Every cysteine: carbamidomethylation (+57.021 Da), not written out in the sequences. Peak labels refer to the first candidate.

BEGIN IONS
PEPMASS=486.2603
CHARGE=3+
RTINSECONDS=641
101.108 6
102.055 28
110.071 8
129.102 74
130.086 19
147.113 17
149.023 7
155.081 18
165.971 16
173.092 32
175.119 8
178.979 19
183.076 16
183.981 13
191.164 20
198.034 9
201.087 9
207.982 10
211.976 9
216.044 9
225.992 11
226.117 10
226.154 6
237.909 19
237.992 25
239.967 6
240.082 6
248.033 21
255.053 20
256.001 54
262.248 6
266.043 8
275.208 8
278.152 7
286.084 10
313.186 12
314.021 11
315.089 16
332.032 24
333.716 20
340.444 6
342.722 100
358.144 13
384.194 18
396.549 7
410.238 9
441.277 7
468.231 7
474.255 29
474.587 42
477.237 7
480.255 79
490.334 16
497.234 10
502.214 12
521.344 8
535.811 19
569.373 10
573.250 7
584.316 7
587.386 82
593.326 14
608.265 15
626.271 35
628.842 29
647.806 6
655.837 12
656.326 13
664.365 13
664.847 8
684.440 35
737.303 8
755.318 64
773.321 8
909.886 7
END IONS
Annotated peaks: 147.113 (y1) | 275.208 (y2) | 490.334 (y4) | 587.386 (y5) | 684.440 (y6) | 342.722 (y6²⁺) | 535.811 (y9²⁺) | 593.326 (y10²⁺) | 628.842 (y11²⁺) | 664.365 (y12²⁺) | 201.087 (b2) | 773.321 (b7) | 655.837 (b12²⁺) | 129.102 (y1-H2O) | 130.086 (y1-NH3) | 569.373 (y5-H2O) | 333.716 (y6-H2O²⁺) | 584.316 (y10-H2O²⁺) | 183.076 (b2-H2O) | 497.234 (b5-H2O) | 626.271 (b6-H2O) | 755.318 (b7-H2O) | 102.055 (a1) | 173.092 (a2) | 480.255 (precursor-H2O³⁺) | 313.186 (int(PSK)) | 410.238 (int(PPSK)) | 502.214 (int(DKEE)) | 101.108 (immonium K)
Candidates:
1) EAADKEEPPSKKK - almost certain, 99%
Modifications: none
Molecular formula: C62H105N17O23
Calculated monoisotopic mass: 1455.7569 Da
Mass error: +1.5 ppm

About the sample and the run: Species listed for the study: Homo sapiens and Mus musculus. Proteins were proteolysed with trypsin. MS/MS acquired on Q Exactive.